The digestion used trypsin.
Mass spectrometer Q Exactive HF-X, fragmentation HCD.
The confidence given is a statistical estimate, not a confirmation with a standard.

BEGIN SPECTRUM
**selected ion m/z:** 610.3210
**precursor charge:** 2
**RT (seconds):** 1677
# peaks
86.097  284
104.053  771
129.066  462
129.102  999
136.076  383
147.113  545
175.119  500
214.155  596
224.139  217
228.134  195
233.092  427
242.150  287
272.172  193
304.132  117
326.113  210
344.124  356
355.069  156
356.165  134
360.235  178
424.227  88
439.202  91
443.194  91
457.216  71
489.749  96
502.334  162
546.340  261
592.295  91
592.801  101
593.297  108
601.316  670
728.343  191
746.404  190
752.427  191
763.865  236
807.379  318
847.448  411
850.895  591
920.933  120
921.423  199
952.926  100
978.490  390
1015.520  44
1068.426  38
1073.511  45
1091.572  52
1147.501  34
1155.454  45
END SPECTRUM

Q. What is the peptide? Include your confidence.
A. QLMTEDLNKK 99%

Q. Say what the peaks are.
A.
imm L/I: 86.097
imm M: 104.053
y1-H2O: 129.102
y1: 147.113
a2: 214.155
b2-H2O: 224.139
int. LN: 228.134
b2: 242.150
b3-NH3: 356.165
y7++: 424.227
y8++: 489.749
y4: 502.334
precursor-H2O++: 601.316
y6: 746.404
y7: 847.448
y8: 978.490
y9: 1091.572

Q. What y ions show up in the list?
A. y1, y4, y6, y7, y8 and y9.